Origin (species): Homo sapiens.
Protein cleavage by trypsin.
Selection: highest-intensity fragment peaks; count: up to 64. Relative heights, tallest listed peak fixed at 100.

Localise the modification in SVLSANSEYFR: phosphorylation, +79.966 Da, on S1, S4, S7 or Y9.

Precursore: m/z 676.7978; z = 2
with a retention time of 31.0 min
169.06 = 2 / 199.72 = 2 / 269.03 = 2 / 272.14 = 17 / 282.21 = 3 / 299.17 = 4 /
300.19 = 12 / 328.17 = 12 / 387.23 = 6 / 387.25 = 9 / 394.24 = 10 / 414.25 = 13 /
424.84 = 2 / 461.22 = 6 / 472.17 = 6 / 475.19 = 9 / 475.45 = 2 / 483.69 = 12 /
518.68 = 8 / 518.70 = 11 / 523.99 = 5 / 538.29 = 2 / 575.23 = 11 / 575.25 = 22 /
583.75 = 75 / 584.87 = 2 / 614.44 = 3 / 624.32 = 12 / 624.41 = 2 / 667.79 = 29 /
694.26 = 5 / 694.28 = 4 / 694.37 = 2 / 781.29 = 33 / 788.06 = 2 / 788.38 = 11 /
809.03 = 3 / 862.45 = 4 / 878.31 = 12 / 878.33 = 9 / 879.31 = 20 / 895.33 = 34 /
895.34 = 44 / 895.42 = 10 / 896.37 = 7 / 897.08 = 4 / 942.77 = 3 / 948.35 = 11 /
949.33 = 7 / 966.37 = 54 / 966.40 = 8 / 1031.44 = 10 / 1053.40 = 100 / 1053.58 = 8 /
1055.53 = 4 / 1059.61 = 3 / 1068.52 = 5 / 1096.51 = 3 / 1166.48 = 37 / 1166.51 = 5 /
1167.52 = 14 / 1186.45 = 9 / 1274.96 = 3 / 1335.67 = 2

For y4 at 694.26 and b8 at 788.38, Y9 gives a match and placement on S7 gives none. The modification must be on Y9, not on S4, to fit y5 at 781.29, y6 at 895.33 and y7 at 966.37. For y9^2 at 583.75, y7 at 966.37 and y8 at 1053.40, Y9 gives a match and placement on S1 gives none. The modification is located at Y9, i.e. SVLSANSEY(+79.97)FR.

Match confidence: almost certain
Matched peaks: b3 300.19, y7^2 483.69, y8-NH3^2 518.70, y9-NH3^2 575.23, y9^2 583.75, prec-H2O^2 667.79, y4 694.26, y5 781.29, b8 788.38, y6-NH3 878.31, y6 895.33, y7-H2O 948.35, y7-NH3 949.33, y7 966.37, y8 1053.40, y9 1166.48